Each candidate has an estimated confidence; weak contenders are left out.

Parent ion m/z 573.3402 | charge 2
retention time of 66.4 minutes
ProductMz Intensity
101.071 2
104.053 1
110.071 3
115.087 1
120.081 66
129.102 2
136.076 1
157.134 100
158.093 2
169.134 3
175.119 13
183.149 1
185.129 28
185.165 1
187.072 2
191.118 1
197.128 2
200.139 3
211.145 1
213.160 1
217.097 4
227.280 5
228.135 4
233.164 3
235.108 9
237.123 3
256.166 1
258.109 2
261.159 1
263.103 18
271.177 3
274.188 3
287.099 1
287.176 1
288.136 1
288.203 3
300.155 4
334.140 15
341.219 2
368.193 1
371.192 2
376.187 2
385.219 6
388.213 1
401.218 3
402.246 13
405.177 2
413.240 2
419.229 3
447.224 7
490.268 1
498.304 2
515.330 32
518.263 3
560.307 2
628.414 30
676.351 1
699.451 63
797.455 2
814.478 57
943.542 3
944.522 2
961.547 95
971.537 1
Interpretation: AIFDALINIR
Confidence in the match: almost certain
Modified residues: none; Chemical formula: C53H88N14O14; Precursor error: +4.7 ppm; Cleavages seen: 8 of 9; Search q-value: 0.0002; Measured neutral mass: 1144.666 Da
Marked peaks: immonium F (120.081) | a2 (157.134) | y1-NH3 (158.093) | y1 (175.119) | b2 (185.129) | int. DA (187.072) | int. IN-CO (200.139) | int. IN (228.135) | int. IF-CO (233.164) | int. FD-CO (235.108) | int. IF (261.159) | int. FD (263.103) | y2-NH3 (271.177) | y2 (288.203) | int. DAL (300.155) | int. FDA (334.140) | int. LIN (341.219) | int. IFD (376.187) | y3-NH3 (385.219) | y3 (402.246) | int. DALI (413.240) | a4 (419.229) | b4 (447.224) | a5 (490.268) | y4-NH3 (498.304) | y4 (515.330) | b5 (518.263) | y5 (628.414) | y6 (699.451) | y7-NH3 (797.455) | y7 (814.478) | y8-H2O (943.542) | y8-NH3 (944.522) | y8 (961.547)

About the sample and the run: The enzyme used for digestion was trypsin. MS2 fragmentation method: HCD.